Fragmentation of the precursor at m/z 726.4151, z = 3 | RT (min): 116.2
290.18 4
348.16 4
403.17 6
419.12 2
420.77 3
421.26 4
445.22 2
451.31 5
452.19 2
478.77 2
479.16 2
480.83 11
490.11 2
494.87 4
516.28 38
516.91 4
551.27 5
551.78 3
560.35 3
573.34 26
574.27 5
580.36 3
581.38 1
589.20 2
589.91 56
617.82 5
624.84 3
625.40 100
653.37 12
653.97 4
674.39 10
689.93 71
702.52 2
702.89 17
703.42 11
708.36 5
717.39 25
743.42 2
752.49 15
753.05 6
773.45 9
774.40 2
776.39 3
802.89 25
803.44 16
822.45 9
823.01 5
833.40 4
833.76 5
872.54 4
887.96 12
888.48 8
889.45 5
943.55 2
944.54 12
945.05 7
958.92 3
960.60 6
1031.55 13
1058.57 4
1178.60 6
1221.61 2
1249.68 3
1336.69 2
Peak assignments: 290.18 [y2], 403.17 [y3], 516.28 [y4], 573.34 [y5], 574.27 [y5+i], 617.82 [b9^2], 653.37 [b10^2], 674.39 [y6], 702.89 [b11^2], 703.42 [b4], 752.49 [b12^2], 773.45 [y7], 774.40 [y7+i], 802.89 [b13^2], 822.45 [b14-H2O^2], 872.54 [y8], 887.96 [b15^2], 943.55 [y9], 944.54 [b16^2], 1058.57 [y10]
Proposed sequence: [+304.2071]-ITALSESIDAVVTGILDR, probability 99%
PTMs: a TMTpro tag on the N-terminus
Error: -1.9 ppm
Bond coverage: 10 of 17
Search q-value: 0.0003
Source protein: Putative cytochrome P450 hydroxylase (KY5_8070c, A0A291QNC6)
Position in protein: 111-128
Species: Streptomyces formicae
Measured neutral mass: 2176.223 Da

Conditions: Biological source: Streptomyces formicae. Recorded for this sample: material: whole-cell biomass; medium: SFM agar; time: 5 days growth. The proteins had been digested by trypsin. Tandem mass spectra were obtained on Orbitrap Eclipse by means of CID fragmentation. Fragments were measured at unit resolution, so match them within 0.5 m/z.